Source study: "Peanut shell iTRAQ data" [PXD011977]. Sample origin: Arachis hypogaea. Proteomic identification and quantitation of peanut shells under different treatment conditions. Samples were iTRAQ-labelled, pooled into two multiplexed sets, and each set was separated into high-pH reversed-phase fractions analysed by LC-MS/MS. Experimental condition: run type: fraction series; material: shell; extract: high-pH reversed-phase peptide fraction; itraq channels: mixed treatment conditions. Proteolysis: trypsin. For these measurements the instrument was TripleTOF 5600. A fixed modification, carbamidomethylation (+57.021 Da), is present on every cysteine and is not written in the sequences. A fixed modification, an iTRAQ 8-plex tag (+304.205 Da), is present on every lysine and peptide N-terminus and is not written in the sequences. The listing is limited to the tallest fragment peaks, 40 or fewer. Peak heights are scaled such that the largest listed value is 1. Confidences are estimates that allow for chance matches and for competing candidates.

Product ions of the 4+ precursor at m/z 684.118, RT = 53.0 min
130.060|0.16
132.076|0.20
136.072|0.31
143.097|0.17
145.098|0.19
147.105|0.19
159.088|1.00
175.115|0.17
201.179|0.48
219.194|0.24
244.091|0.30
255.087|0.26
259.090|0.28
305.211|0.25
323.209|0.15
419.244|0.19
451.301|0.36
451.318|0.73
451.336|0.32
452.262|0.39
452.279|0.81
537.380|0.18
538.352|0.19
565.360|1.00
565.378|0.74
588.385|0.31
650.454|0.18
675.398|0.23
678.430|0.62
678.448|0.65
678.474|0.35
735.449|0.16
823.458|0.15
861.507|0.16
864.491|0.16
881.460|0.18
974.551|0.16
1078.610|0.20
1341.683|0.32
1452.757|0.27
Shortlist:
- FLIIDDGWQDTFNEFHK: secure
Modifications: only the fixed ones; Monoisotopic mass: 2732.4060 Da; Share of listed intensity explained: 37%; Protein match: galactinol--sucrose galactosyltransferase (Ahy_B03g068695, A0A445AAQ5); Residues: 251-267; Taxon: Arachis hypogaea; Order taken from the database: I4-G7, W8-Q9, D10-N13
Assigned peaks: {"tag ion": 305.211, "y1": 451.318, "b1": 452.279, "a2": 537.380, "b2": 565.360, "y2": 588.385, "a3": 650.454, "b3": 678.448, "y3": 735.449, "y4": 864.491, "b7": 1078.610, "y8": 1341.683}